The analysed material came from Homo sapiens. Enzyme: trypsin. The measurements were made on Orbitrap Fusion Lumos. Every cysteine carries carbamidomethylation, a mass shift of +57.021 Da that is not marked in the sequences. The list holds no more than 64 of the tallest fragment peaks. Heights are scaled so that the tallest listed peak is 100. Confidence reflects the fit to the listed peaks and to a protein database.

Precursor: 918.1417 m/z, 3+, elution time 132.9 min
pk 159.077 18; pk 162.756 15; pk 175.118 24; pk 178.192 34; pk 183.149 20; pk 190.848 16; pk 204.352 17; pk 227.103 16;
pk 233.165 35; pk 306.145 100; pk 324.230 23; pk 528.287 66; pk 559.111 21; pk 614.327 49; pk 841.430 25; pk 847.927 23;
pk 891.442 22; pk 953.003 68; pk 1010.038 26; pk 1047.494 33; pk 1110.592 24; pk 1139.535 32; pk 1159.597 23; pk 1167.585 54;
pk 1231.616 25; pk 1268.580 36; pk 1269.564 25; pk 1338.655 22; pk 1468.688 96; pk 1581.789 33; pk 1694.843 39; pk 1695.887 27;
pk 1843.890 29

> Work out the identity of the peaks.
b2	159.077
y1	175.118
b3	306.145
LPI internal	324.230
y4	528.287
y14(2+)	847.927
y16(2+)	953.003
y19(2+)	1110.592
y9	1139.535
y20(2+)	1167.585
y10	1268.580
y12	1468.688
y13	1581.789
y14	1694.843

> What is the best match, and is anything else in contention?
SAFINSDLPIIISIENHCSLPQQR
Match probability: 99%

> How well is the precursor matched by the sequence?
Using the theoretical m/z of 918.1411, one obtains an error of +0.7 ppm.

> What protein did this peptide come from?
1-phosphatidylinositol 4,5-bisphosphate phosphodiesterase epsilon-1 (PLCE1, Q9P212), residues 1472 to 1495.